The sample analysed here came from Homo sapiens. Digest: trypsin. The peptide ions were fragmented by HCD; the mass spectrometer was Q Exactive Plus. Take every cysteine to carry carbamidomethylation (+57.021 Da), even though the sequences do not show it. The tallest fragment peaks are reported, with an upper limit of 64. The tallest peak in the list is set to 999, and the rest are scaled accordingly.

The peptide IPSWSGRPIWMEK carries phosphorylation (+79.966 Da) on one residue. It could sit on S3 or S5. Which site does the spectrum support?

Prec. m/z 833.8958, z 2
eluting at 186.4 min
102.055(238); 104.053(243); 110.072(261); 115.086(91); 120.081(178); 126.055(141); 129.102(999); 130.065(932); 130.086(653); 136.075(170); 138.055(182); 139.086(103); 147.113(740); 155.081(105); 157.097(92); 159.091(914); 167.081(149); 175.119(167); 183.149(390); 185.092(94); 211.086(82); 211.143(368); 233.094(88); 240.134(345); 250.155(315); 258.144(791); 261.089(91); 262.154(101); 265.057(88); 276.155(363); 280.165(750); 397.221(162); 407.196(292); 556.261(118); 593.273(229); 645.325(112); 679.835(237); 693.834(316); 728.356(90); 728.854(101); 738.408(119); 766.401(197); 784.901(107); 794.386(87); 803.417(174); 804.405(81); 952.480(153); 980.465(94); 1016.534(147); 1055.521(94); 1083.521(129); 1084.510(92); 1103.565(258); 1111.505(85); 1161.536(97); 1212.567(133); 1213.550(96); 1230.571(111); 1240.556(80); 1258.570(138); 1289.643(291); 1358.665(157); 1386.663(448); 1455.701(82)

The fragment evidence, y(10)++ at 645.325, y(9) at 1103.565 and y(10) at 1289.643, agrees with S3 but not with S5. The answer is S3, corresponding to IPS(ph)WSGRPIWMEK.

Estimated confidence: very strong
What each peak is: 147.113: y(1); 276.155: y(2); 407.196: y(3); 593.273: y(4); 803.417: y(6); 1016.534: y(8); 1103.565: y(9); 1289.643: y(10); 645.325: y(10)++; 211.143: b(2); 129.102: y(1)-H2O; 130.086: y(1)-NH3; 258.144: y(2)-H2O; 1358.665: y(11)-H3PO4; 679.835: y(11)-H3PO4++; 728.356: y(12)-H3PO4++; 280.165: b(3)-H3PO4; 766.401: b(7)-H3PO4; 183.149: a(2); 784.901: precursor-H3PO4++; 233.094: internal ME-CO; 261.089: internal ME; 265.057: internal PS(ph); 397.221: internal PIW; 102.055: immonium E; 104.053: immonium M; 159.091: immonium W; 728.854: y(12)-H3PO4++ 13C